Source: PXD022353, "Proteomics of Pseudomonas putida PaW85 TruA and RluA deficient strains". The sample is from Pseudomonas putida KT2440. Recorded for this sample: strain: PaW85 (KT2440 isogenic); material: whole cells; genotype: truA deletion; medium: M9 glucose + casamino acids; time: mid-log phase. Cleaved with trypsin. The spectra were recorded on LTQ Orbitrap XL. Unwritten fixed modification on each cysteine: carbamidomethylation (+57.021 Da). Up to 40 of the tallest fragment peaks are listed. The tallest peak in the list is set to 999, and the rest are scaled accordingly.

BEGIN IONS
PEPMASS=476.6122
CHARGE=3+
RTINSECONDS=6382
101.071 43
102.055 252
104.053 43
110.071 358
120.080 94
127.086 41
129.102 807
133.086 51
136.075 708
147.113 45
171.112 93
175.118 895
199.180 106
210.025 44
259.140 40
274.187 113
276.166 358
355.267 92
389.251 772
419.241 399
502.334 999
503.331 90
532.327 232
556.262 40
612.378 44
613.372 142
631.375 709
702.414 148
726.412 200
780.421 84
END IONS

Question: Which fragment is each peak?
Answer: 175.118 [y1 +R]; 276.166 [y2 +T]; 389.251 [y3 +L]; 502.334 [y4 +L]; 631.375 [y5 +E]; 702.414 [y6 +A]; 355.267 [b3 +KLL]; 612.378 [b5 +EQ]; 726.412 [b6 +N]; 259.140 [y2-NH3]; 613.372 [y5-H2O]; 780.421 [b7-NH3]; 101.071 [Q immonium]; 102.055 [E immonium]

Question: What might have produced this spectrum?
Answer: KLLEQNAELLTR
Match probability: 0.99

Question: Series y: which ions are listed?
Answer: y1, y2, y3, y4, y5 and y6.

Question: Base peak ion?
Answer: The peak at m/z 502.334 is assigned to y4, which represents the last 4 residues (LLTR), charge 1+.